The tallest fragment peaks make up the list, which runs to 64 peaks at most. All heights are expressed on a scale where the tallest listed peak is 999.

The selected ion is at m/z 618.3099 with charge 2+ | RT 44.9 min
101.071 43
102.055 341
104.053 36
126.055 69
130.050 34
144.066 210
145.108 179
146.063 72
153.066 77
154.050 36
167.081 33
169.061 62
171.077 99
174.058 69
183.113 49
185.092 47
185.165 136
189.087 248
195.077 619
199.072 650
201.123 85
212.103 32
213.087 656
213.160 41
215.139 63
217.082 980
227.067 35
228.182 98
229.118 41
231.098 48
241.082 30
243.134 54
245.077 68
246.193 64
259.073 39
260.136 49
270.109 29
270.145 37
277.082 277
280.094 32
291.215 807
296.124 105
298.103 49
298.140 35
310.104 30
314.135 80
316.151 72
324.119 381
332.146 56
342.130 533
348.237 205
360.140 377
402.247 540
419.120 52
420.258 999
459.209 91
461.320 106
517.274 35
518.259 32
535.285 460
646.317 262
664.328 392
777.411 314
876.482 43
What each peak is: y1 291.215, y2 420.258, y3 535.285, y4 664.328, y5 777.411, y6 876.482, b1 144.066, b2 231.098, b3 360.140, b4 459.209, y2-H2O 402.247, y3-H2O 517.274, y3-NH3 518.259, y4-H2O 646.317, b2-H2O 213.087, b3-H2O 342.130, a3 332.146, int. VI-CO 185.165, int. SE-CO 189.087, int. SE-H2O 199.072, int. EV-CO 201.123, int. VI 213.160, int. IE-CO 215.139, int. SE 217.082, int. ED-H2O 227.067, int. EV 229.118, int. IE 243.134, int. ED 245.077, int. SEV-H2O 298.140, int. SEV 316.151, imm(E) 102.055, whole tag 145.108
Top hit: [Acetyl]-TSEVIEDEK[iTRAQ4plex] - 0.99
PTMs: acetylation on the N-terminus and an iTRAQ 4-plex tag on K9 | Precursor error: +0.1 ppm | Intensity explained: 75% | Backbone bonds with an ion: 8 of 8 | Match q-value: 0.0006 | Precursor neutral mass: 1234.605 Da | Order not fixed by the main ion series: none

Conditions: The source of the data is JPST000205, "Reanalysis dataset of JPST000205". The sample analysed here came from Homo sapiens. Quantitative proteomics comparing a metastatic clone of the colorectal cancer cell line HCT116 with its non-metastatic parent clone. Samples were iTRAQ 4-plex labelled (metastatic: 116/117. Experimental condition: strain: HCT116; material: cells; health: colorectal cancer; itraq mix: metastatic clone (116, 117) vs non-metastatic parent clone (114, 115). The digestion used trypsin. The mass spectrometer used for acquisition was LTQ Orbitrap Velos.